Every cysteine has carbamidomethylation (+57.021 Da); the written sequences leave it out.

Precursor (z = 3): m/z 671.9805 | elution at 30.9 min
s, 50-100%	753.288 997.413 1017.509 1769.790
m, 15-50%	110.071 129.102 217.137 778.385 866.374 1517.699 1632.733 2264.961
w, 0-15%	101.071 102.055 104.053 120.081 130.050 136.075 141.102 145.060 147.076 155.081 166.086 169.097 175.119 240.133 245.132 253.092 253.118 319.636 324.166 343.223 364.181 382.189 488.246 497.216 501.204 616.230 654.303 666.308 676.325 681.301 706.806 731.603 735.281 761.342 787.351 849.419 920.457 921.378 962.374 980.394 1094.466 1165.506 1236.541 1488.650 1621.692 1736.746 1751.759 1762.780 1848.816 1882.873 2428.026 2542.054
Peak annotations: 166.09 (y1), 253.12 (y2), 778.39 (y7), 849.42 (y8), 920.46 (y9), 1017.51 (y10), 1517.70 (y14), 1632.73 (y15), 1769.79 (y16), 1882.87 (y17), 245.13 (b2), 382.19 (b3), 497.22 (b4), 997.41 (b8), 1094.47 (b9), 1165.51 (b10), 1236.54 (b11), 364.18 (b3-H2O), 980.39 (b8-NH3), 217.14 (a2), 141.10 (int. PA-CO), 145.06 (int. SG), 169.10 (int. PA), 240.13 (int. PAA), 253.09 (int. HD), 501.20 (int. DNRD), 101.07 (immonium Q), 104.05 (immonium M), 110.07 (immonium H), 120.08 (immonium F)
Possible identities: {"MLHDNRDDPAAPRQSGSF": "secure"}
Calculated monoisotopic mass: 2012.9123 Da

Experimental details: Sample from Mus musculus. Data were acquired on peptides that had not been treated with a protease. The measurements were made on Q Exactive.